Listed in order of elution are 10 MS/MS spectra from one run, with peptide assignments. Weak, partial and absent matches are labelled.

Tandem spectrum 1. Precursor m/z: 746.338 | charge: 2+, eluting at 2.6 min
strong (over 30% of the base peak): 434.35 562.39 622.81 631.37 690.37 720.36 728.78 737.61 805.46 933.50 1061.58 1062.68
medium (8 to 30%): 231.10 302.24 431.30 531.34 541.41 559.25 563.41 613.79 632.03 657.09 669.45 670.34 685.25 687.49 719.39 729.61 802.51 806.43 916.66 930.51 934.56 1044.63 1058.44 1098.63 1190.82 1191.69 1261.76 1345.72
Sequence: TEAEQQDQQGTEK - almost certain, 99%
Modified residues: none
Molecular formula: C58H94N18O28
Order not shown by the fragments: T1-E2, G10-E12
Fragment annotation:
231.10  b2
302.24  b3
431.30  b4
434.35  y4
531.34  a5 or y9^2
541.41  b5-H2O
559.25  b5
562.39  y5
563.41  y5 iso1
631.37  y11^2
669.45  b6-H2O
687.49  b6
690.37  y6
737.61  prec-H2O^2
802.51  b7
805.46  y7
806.43  y7 iso1
916.66  y8-NH3
930.51  b8
933.50  y8
934.56  y8 iso1
1044.63  y9-NH3
1058.44  b9
1061.58  y9
1062.68  y9 iso1
1098.63  b10-NH3
1190.82  y10
1261.76  y11
1345.72  b12

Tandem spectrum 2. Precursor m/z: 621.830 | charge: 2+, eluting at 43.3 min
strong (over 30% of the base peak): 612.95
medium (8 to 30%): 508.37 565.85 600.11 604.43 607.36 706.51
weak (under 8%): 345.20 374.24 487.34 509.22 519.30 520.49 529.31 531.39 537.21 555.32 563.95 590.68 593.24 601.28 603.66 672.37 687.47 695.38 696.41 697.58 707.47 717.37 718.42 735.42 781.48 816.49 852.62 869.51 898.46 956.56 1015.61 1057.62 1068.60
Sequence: GQTSYVVYGLR - almost certain, 99%
Modified residues: none
Molecular formula: C56H87N15O17
Order not shown by the fragments: G1-Q2, G9-L10
Fragment annotation:
345.20  y3
374.24  b4
508.37  y4
509.22  y4 iso1
519.30  b5-H2O
529.31  y9^2
537.21  b5
607.36  y5
612.95  prec-H2O^2
706.51  y6
717.37  b7-H2O
735.42  b7
869.51  y7
898.46  b8
956.56  y8
1057.62  y9
1068.60  b10

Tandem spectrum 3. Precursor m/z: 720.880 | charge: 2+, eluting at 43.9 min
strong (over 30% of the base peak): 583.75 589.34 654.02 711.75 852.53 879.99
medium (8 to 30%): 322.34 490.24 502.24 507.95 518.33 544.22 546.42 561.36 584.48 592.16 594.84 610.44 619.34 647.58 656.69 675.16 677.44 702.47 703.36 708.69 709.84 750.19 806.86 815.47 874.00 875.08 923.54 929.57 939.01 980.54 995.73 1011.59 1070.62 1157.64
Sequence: AVAEFAPEPVSAPR - highly likely, 90%
Modified residues: none
Molecular formula: C65H101N17O20
Order not shown by the fragments: A1-E4, P7-E8, P9-V10, S11-R14
Fragment annotation:
490.24  a5
518.33  b5
561.36  a6
589.34  b6
711.75  prec-H2O^2
815.47  b8
852.53  y8
923.54  y9
1011.59  b10
1070.62  y10

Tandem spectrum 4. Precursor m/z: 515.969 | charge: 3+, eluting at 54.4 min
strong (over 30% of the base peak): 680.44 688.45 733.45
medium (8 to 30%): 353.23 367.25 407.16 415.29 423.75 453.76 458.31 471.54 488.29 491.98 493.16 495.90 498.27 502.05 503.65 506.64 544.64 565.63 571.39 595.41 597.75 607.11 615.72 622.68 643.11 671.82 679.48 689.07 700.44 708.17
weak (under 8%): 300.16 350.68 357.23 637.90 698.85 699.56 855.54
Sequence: AVYKDGVLELTLPK - almost certain, 99%
Modified residues: none
Molecular formula: C72H120N16O21
Order not shown by the fragments: A1-V2, K4-V7, L12-K14
Fragment annotation:
350.68  y6^2
357.23  y3
367.25  b7^2
407.16  y7^2
423.75  b8^2
458.31  y4
488.29  b9^2
571.39  y5
595.41  b11^2
607.11  y11^2
643.11  b12-H2O^2
688.45  y12^2
700.44  y6
733.45  b7

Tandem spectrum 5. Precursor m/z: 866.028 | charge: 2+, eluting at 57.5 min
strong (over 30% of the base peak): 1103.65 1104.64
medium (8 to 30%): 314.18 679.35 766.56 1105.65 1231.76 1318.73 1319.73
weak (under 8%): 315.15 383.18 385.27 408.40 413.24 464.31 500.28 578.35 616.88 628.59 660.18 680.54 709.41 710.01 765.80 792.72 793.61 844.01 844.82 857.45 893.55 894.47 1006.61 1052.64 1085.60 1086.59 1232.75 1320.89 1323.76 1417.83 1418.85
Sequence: TVLVSKPITITGINFK - almost certain, 99%
Modified residues: none
Molecular formula: C81H139N19O22
Order not shown by the fragments: T1-L3, T9-I10, G12-I13, N14-K16
Fragment annotation:
314.18  b3
385.27  a4
408.40  y3
413.24  b4
500.28  b5
578.35  y5
679.35  y6
680.54  y6 iso1
709.41  y13^2
893.55  y8
894.47  y8 iso1
1006.61  y9
1052.64  b10
1085.60  y10-H2O
1086.59  y10-NH3
1103.65  y10
1104.64  y10 iso1
1231.76  y11
1232.75  y11 iso1
1318.73  y12
1319.73  y12 iso1
1323.76  b13
1417.83  y13

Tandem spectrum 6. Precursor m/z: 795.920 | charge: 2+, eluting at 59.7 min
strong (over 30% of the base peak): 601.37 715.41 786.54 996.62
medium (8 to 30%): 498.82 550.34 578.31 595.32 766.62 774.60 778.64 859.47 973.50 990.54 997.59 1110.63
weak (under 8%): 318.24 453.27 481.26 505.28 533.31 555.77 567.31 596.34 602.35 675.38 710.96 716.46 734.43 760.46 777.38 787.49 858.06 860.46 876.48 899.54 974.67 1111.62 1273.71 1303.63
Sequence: LGFYNPIANPSELR - almost certain, 99%
Modified residues: none
Molecular formula: C73H111N19O21
Order not shown by the fragments: L1-G2, P10-E12, L13-R14
Fragment annotation:
318.24  b3
453.27  a4
481.26  b4
498.82  y9^2
555.77  y10^2
567.31  a5
578.31  b5-NH3
595.32  b5
596.34  b5 iso1
601.37  y5
602.35  y5 iso1
675.38  b6-NH3
710.96  y12^2
715.41  y6
716.46  y6 iso1
777.38  a7
786.54  y7
859.47  b8-NH3
860.46  b8-NH3 iso1
876.48  b8
899.54  y8
973.50  b9-NH3
974.67  b9-NH3 iso1
990.54  b9
996.62  y9
997.59  y9 iso1
1110.63  y10
1111.62  y10 iso1
1273.71  y11
1303.63  b12

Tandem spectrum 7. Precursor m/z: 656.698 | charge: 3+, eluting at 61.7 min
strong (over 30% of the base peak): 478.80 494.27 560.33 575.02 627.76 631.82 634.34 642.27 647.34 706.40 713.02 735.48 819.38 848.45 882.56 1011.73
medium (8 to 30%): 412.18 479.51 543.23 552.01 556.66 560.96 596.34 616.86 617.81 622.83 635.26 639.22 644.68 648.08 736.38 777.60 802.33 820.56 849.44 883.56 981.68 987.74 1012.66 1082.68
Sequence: LLHMSALGASPIAPSAYLR - about even, 60%
Fragment annotation:
412.18  b8^2
494.27  y9^2
596.34  b12^2
622.83  b13-H2O^2
631.82  b13^2
706.40  y6
777.60  y7
981.68  b10
987.74  y9

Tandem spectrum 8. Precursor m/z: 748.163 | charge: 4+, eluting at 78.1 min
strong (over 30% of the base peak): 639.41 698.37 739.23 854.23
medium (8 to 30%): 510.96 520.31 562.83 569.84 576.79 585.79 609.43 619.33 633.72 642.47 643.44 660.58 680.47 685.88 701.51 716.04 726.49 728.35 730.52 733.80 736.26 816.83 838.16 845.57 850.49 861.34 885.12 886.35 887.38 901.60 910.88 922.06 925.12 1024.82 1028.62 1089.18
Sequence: EAHAAPVHEDLLPLLARPVDDLELTVR - highly likely, 90%
Modified residues: none
Molecular formula: C133H217N37O41
Order not shown by the fragments: E1-H3, A4-H8, D10-L11, P13-D20, L22-R27
Fragment annotation:
585.79  b11^2
642.47  b12^2
730.52  y6
845.57  y7
854.23  y15^2
885.12  y24^3
910.88  y16^2
1024.82  y18^2
1089.18  y19^2

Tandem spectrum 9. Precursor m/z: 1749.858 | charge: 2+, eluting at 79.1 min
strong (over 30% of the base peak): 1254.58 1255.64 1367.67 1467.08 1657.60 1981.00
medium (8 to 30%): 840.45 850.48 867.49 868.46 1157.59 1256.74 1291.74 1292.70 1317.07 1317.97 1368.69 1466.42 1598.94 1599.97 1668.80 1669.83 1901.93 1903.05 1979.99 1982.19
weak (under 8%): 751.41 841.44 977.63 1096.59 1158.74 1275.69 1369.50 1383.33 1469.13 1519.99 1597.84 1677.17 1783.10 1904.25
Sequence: VSPLGNPAMPMPVPMPTLAMVLPGMEGMATAMMK - highly likely, 90%
Modified residues: none
Molecular formula: C152H256N36O41S8
Order not shown by the fragments: V1-N6, P7-M9, P10-V13, P14-M15, P16-L18, M20-V21, G24-E26, G27-K34
Fragment annotation:
840.45  y8
841.44  y8 iso1
850.48  b9-NH3
867.49  b9
868.46  b9 iso1
1157.59  y11
1158.74  y11 iso1
1254.58  y12
1255.64  y12 iso1
1291.74  b13
1317.07  y25^2
1367.67  y13
1368.69  y13 iso1
1466.42  y28^2
1597.84  y15
1598.94  b16-H2O
1599.97  b16-H2O iso1
1668.80  y16
1669.83  y16 iso1
1901.93  b19
1903.05  b19 iso1
1979.99  y19
1981.00  y19 iso1

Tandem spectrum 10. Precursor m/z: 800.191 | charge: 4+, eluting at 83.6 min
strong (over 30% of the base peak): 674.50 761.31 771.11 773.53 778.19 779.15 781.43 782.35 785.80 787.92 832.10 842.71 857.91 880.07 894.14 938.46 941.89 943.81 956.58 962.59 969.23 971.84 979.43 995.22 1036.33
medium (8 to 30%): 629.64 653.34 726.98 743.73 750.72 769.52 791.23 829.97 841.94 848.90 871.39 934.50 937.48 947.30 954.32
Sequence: RGPGLVTGADIIAEHGIEVANPEQVIATLTR - highly likely, 90%
Modified residues: none
Molecular formula: C139H233N41O45
Order not shown by the fragments: R1-E18, A20-N21, P22-Q24, I26-T28, L29-R31
Fragment annotation:
629.64  b19^3
653.34  b20^3 or a7
674.50  y6
773.53  y7
894.14  b18^2
934.50  b19-H2O^2
937.48  b28^3
943.81  b19^2
1036.33  b21^2

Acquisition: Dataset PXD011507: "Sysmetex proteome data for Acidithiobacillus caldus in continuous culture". The specimen is from Acidithiobacillus caldus. Reference proteome of the acidophilic sulfur-oxidising bacterium Acidithiobacillus caldus grown axenically in continuous culture, part of a biomining project studying planktonic and biofilm cells of single and mixed acidophile cultures on chalcopyrite. Recorded for this sample: strain: DSM 8584; genome: GCF_000175575.2; setting: axenic continuous culture, 38 °C; medium: Mackintosh basal salt medium with 5 mM potassium tetrathionate, pH 2.0. For digestion, trypsin was used. Mass spectrometer: LTQ Orbitrap Elite. Fragmentation method: CID. Fragment m/z values are accurate only to about 0.5.